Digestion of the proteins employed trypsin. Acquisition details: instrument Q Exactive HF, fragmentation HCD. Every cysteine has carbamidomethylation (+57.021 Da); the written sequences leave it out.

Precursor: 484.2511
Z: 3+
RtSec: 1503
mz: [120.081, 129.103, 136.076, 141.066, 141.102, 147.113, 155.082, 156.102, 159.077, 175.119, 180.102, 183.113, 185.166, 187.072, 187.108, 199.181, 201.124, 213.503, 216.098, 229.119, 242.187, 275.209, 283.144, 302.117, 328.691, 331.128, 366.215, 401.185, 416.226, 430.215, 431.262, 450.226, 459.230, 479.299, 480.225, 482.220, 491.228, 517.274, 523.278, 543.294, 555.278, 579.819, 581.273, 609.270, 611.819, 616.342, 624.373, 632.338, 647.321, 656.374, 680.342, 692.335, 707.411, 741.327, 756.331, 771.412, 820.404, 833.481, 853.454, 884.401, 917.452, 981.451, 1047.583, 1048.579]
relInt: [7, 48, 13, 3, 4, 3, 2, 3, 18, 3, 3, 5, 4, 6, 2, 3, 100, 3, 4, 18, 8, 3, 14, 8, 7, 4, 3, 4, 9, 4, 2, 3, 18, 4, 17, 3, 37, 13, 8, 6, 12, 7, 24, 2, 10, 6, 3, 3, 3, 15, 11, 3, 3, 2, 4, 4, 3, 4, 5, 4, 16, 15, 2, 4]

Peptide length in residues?
13 residues.

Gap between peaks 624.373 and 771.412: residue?
Subtraction gives 147.039, which matches the residue mass of methionine (M) with oxidation (147.035).

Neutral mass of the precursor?
The value is 1449.731 Da, the product of (m/z − 1.00728) and 3.

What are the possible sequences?
DLLKPGM[Oxidation]VTGM[Oxidation]TR
Chance of being right: 99%

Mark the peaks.
141.066: int(TG-H2O)
155.082: int(PG)
159.077: int(TG)
175.119: y1
201.124: a2
229.119: b2
242.187: int(LK)
302.117: int(PGM[Oxidation])
401.185: int(PGM[Oxidation]V)
416.226: y4-CH4SO
430.215: int(KPGM[Oxidation])
459.230: y9-CH4SO^2+
480.225: y4
482.220: y9-H2O^2+
491.228: y9^2+
517.274: y5-CH4SO
523.278: y10-CH4SO^2+
555.278: y10^2+
579.819: y11-CH4SO^2+
581.273: y5
611.819: y11^2+
616.342: y6-CH4SO
624.373: b6
680.342: y6
707.411: b7-CH4SO
771.412: b7
820.404: y8-CH4SO
853.454: b8-NH3
884.401: y8
917.452: y9-CH4SO
981.451: y9

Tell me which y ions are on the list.
y1, y4, y5, y6, y8, y9, y10 and y11.

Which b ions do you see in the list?
b2, b6 and b7.